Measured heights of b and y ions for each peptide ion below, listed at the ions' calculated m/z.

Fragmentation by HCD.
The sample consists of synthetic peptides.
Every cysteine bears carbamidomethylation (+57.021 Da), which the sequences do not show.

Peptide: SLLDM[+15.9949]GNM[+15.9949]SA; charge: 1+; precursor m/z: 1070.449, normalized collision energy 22
438.165 [7] "y4" | 495.187 [27] "y5" |
576.270 [34] "b5" | 633.291 [13] "b6" |
642.222 [60] "y6" | 747.334 [43] "b7" |
757.249 [92] "y7" | 870.333 [93] "y8" |
894.370 [100] "b8" | 981.402 [81] "b9"

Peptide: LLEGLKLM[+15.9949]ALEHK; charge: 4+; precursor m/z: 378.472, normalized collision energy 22
142.589 [3] "y2²⁺" | 147.113 [4] "y1" |
227.175 [21] "b2" | 284.172 [9] "y2" |
299.171 [1] "y5²⁺" | 356.218 [1] "b3" |
366.883 [1] "y9³⁺" | 372.689 [3] "y6²⁺" |
385.890 [13] "y10³⁺" | 413.214 [13] "y3" |
428.904 [9] "y11³⁺" | 429.231 [12] "y7²⁺" |
457.773 [3] "b8²⁺" | 466.599 [55] "y12³⁺" |
493.279 [15] "y8²⁺" | 526.298 [9] "y4" |
549.821 [4] "y9²⁺" | 578.331 [100] "y10²⁺" |
597.336 [12] "y5" | 642.853 [43] "y11²⁺" |
744.371 [1] "y6" | 857.455 [3] "y7"

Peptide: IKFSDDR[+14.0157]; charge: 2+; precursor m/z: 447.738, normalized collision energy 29
189.135 [12] "y1" | 242.186 [9] "b2" |
304.162 [31] "y2" | 389.255 [4] "b3" |
391.196 [30] "y6²⁺" | 419.188 [3] "y3" |
506.221 [19] "y4" | 653.289 [100] "y5" |
781.384 [7] "y6"

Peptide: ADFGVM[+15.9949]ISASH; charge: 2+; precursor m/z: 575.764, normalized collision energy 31
156.077 [44] "y1" | 187.071 [25] "b2" |
243.109 [39] "y2" | 314.146 [23] "y3" |
331.152 [18] "y6²⁺" | 334.140 [8] "b3" |
380.687 [19] "y7²⁺" | 391.161 [33] "b4" |
401.178 [73] "y4" | 409.197 [7] "y8²⁺" |
482.731 [51] "y9²⁺" | 490.230 [10] "b5" |
514.262 [52] "y5" | 637.265 [5] "b6" |
661.297 [100] "y6" | 760.366 [21] "y7" |
817.387 [71] "y8" | 964.456 [14] "y9"

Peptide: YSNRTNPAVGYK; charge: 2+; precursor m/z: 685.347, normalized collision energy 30
147.113 [50] "y1" | 251.103 [2] "b2" |
310.176 [31] "y2" | 367.198 [100] "y3" |
417.199 [15] "b7²⁺" | 452.717 [26] "b8²⁺" |
466.266 [34] "y4" | 502.251 [9] "b9²⁺" |
521.247 [7] "b4" | 530.762 [15] "b10²⁺" |
537.303 [3] "y5" | 560.299 [6] "y10²⁺" |
603.815 [9] "y11²⁺" | 612.294 [6] "b11²⁺" |
622.294 [2] "b5" | 634.356 [29] "y6" |
736.337 [42] "b6" | 748.399 [3] "y7" |
849.446 [7] "y8" | 904.427 [51] "b8" |
1003.496 [89] "b9" | 1060.517 [74] "b10" |
1223.580 [44] "b11"

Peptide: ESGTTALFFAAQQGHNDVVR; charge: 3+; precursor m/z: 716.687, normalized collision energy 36
175.119 [38] "y1" | 217.082 [12] "b2" |
274.103 [5] "b3" | 274.187 [15] "y2" |
370.196 [5] "y6²⁺" | 373.256 [43] "y3" |
375.151 [3] "b4" | 398.707 [4] "y7²⁺" |
462.736 [4] "y8²⁺" | 488.283 [16] "y4" |
526.765 [5] "y9²⁺" | 547.236 [3] "b6" |
562.284 [36] "y10²⁺" | 597.802 [36] "y11²⁺" |
602.326 [31] "y5" | 660.320 [2] "b7" |
671.337 [34] "y12²⁺" | 739.385 [32] "y6" |
744.871 [29] "y13²⁺" | 796.406 [100] "y7" |
801.413 [10] "y14²⁺" | 807.388 [1] "b8" |
836.931 [6] "y15²⁺" | 924.465 [59] "y8" |
1052.523 [44] "y9" | 1123.560 [55] "y10" |
1194.597 [52] "y11" | 1341.666 [28] "y12" |
1488.734 [11] "y13"

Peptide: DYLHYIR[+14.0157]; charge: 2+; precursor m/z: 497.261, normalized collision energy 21
189.135 [11] "y1" | 279.098 [64] "b2" |
301.674 [69] "y4²⁺" | 302.219 [12] "y2" |
358.216 [100] "y5²⁺" | 392.182 [14] "b3" |
439.748 [63] "y6²⁺" | 465.282 [60] "y3" |
529.241 [29] "b4" | 602.341 [99] "y4" |
692.304 [9] "b5" | 715.425 [35] "y5" |
805.388 [7] "b6"

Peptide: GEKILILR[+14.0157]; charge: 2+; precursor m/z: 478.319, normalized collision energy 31
187.071 [5] "b2" | 189.135 [12] "y1" |
302.219 [8] "y2" | 315.166 [8] "b3" |
385.287 [24] "y6²⁺" | 415.303 [21] "y3" |
428.250 [24] "b4" | 449.808 [1] "y7²⁺" |
528.387 [100] "y4" | 541.334 [5] "b5" |
641.471 [76] "y5" | 654.419 [2] "b6" |
769.566 [16] "y6"